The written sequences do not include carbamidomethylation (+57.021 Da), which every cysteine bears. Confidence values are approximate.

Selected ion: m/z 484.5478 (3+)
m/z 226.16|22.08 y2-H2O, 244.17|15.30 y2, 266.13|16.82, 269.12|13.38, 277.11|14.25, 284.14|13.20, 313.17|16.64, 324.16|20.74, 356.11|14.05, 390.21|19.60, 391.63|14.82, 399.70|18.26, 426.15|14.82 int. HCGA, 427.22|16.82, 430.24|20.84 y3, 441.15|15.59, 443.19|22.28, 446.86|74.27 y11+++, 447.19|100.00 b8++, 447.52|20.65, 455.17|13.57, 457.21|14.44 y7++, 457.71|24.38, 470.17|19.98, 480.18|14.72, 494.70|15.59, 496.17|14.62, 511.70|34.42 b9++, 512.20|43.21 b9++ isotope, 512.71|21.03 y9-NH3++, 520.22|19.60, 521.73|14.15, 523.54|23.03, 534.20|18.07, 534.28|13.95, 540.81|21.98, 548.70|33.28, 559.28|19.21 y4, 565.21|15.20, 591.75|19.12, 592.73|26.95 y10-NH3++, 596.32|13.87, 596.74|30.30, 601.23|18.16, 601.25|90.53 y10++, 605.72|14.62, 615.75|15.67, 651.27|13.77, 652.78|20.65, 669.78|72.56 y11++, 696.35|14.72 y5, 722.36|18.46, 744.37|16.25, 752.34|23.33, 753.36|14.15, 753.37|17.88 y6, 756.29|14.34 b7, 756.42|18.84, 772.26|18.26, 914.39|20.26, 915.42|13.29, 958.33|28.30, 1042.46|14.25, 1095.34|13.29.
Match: IHCGACGHEWPK
Probability: 0.99
Modifications: only the fixed ones | Molecular formula: C62H90N20O17S2 | Theoretical neutral mass: 1450.6234 Da | Cleavages seen: 8 of 11 | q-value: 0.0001 | From protein: Uncharacterized protein (NEF87_003868, A0ABY6HW60) | Protein's organism: Candidatus Lokiarchaeum | Measured neutral mass: 1450.622 Da

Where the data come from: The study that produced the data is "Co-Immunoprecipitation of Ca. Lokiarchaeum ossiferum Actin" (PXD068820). The material is from Candidatus Lokiarchaeum ossiferum. The study asks which proteins interact with the archaeal actin homologue (Lokiactin) in the Asgard archaeon Candidatus Lokiarchaeum ossiferum, as part of work on actin-dependent protrusion dynamics and crawling motility. Formaldehyde-crosslinked enrichment cultures were lysed, and Lokiactin complexes were immunoprecipitated with an anti-Lokiactin antibody, with IgG beads as the negative control, in replicate pull-downs. Recorded for this sample: material: formaldehyde-crosslinked cell lysate; treatment: anti-Lokiactin antibody pull-down; extract: immunoprecipitation, on-bead digest. The proteins were cleaved with trypsin. Acquired on timsTOF HT.